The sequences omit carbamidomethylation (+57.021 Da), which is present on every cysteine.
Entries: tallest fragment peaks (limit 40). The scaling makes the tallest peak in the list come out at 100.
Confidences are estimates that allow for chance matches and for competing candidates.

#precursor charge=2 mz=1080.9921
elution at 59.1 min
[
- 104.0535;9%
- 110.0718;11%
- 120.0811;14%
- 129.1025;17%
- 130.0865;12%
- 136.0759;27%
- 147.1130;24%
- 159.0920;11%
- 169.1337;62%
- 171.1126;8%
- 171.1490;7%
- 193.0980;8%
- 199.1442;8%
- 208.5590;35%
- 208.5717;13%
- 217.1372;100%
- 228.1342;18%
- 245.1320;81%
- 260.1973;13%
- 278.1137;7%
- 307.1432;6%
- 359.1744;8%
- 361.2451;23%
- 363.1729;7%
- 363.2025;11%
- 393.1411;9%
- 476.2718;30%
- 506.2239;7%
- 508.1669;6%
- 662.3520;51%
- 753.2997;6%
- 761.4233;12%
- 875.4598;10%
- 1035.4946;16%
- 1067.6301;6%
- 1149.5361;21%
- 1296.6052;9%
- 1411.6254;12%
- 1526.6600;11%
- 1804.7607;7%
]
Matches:
#1 LMLGGYDDFNCNVWDTLK: 99%
Elemental formula: C96H141N23O30S2
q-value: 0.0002
Neutral mass: 2159.970 Da
Residues whose order the peaks leave open: L1-M2, L3-Y6
Annotation:
[
- 104.0535;9% imm M
- 110.0718;11% ?
- 120.0811;14% imm F
- 129.1025;17% y1-H2O
- 130.0865;12% y1-NH3
- 136.0759;27% imm Y
- 147.1130;24% y1
- 159.0920;11% imm W
- 169.1337;62% ?
- 171.1126;8% int LG
- 171.1490;7% ?
- 193.0980;8% ?
- 199.1442;8% ?
- 208.5590;35% ?
- 208.5717;13% ?
- 217.1372;100% a2
- 228.1342;18% int LGG
- 245.1320;81% b2
- 260.1973;13% y2
- 278.1137;7% int GGY
- 307.1432;6% ?
- 359.1744;8% int MLGG
- 361.2451;23% y3
- 363.1729;7% ?
- 363.2025;11% ?
- 393.1411;9% int GGYD
- 476.2718;30% y4
- 506.2239;7% ?
- 508.1669;6% ?
- 662.3520;51% y5
- 753.2997;6% ?
- 761.4233;12% y6
- 875.4598;10% y7
- 1035.4946;16% y8
- 1067.6301;6% ?
- 1149.5361;21% y9
- 1296.6052;9% y10
- 1411.6254;12% y11
- 1526.6600;11% y12
- 1804.7607;7% ?
]

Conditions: The biological source of the sample is Macrostomum lignano. Recorded for this sample: strain: DV1; material: tail tissue; extract: deglycosylated. Proteins were cut into peptides with trypsin. Setup: Q Exactive, HCD.